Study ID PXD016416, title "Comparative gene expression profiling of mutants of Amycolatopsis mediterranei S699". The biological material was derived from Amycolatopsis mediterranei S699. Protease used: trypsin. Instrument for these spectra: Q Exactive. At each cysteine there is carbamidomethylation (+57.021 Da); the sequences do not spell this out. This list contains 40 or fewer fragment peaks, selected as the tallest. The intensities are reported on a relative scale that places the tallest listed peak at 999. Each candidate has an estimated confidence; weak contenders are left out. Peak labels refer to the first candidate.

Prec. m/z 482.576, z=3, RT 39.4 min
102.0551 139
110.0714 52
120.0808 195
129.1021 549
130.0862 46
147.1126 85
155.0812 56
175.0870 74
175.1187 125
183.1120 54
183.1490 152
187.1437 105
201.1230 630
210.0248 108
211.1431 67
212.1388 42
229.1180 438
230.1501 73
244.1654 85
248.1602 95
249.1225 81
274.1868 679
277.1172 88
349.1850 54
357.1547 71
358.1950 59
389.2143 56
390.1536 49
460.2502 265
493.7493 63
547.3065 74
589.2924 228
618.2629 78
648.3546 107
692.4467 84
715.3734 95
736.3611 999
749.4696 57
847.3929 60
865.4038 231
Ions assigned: 175.12: y(1), 274.19: y(2), 460.25: y(4), 715.37: y(7), 358.20: y(7)^2, 390.15: b(3), 618.26: b(5), 349.19: y(7)-H2O^2, 102.06: E immonium, 110.07: H immonium
Proposed peptides:
1) DHHVEIPGTGEVR	99%
Modifications: none
Protein match: Ferritin (RAM_00750, A0A9R0NQA0)
Position in protein: 75-87
Taxon: Amycolatopsis mediterranei
Order taken from the database: D1-H3, V4-E5, P7-T9, G10-E11